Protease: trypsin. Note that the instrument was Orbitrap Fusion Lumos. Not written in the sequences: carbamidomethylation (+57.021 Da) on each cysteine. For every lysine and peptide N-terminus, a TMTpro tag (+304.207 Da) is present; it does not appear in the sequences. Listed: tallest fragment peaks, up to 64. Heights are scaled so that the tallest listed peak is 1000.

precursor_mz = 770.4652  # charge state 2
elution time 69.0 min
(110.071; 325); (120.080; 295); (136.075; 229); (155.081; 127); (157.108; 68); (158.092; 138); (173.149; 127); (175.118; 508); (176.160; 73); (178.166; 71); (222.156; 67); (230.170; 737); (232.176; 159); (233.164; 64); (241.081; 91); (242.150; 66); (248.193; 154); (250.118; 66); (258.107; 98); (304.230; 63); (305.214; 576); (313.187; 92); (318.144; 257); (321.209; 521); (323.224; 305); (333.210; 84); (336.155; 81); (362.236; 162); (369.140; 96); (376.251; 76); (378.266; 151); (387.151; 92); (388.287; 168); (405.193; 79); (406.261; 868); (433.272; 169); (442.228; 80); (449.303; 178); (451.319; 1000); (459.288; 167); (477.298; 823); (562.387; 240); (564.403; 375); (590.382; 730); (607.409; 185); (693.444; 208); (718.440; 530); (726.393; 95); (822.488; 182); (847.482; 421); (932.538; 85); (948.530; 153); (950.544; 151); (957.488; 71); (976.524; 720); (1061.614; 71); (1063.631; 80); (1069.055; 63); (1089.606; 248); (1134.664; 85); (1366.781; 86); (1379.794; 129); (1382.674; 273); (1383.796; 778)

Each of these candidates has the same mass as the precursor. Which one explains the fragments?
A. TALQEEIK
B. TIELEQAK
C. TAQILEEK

Candidate A: TALQEEIK. Matching the b and y ions to the spectrum gives 14 for A, 4 for B and 8 for C.

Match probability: 0.99
Ions assigned: 242.150 LQ internal, 258.107 QE internal, 305.214 cleaved tag, 313.187 ALQ internal, 369.140 QEE-H2O internal, 378.266 a1, 387.151 QEE internal, 406.261 b1, 442.228 ALQE internal, 449.303 a2, 451.319 y1, 459.288 b2-H2O, 477.298 b2, 562.387 a3, 564.403 y2, 590.382 b3, 693.444 y3, 718.440 b4, 822.488 y4, 847.482 b5, 932.538 y5-H2O, 948.530 a6, 950.544 y5, 976.524 b6, 1061.614 a7, 1063.631 y6, 1089.606 b7, 1134.664 y7